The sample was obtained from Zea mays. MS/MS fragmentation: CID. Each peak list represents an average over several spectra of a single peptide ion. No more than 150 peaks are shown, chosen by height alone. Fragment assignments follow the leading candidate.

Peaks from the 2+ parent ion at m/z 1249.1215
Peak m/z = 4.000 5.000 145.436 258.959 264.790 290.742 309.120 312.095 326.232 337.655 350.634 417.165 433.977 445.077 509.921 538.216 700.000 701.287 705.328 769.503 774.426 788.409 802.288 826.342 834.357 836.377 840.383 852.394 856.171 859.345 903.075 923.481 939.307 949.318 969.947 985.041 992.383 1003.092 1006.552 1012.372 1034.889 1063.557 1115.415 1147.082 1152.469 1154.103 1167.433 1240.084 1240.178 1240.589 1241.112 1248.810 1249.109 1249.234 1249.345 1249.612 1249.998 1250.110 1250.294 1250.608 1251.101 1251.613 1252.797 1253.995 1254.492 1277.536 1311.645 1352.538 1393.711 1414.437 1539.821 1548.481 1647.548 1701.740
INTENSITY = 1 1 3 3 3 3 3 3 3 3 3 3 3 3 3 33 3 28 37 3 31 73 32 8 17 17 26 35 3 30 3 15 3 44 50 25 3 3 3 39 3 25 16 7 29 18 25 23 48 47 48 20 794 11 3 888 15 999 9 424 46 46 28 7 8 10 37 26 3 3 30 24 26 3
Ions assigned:
m/z 538.216: b5+
m/z 701.287: b6+
m/z 859.345: b8+
m/z 923.481: y9+
m/z 1147.082: y22-H2O++
m/z 1240.084: parent-H2O++
m/z 1240.589: parent-NH3++
m/z 1241.112: parent-NH3++ M+1
m/z 1249.109: parent++
m/z 1249.612: parent++ M+1
m/z 1250.110: parent++ M+2
m/z 1250.608: parent++ M+3
m/z 1539.821: y15+
ID: EGHVDYGTVPGVVYTHPEVASVGK [60%]; else something unlisted [40%]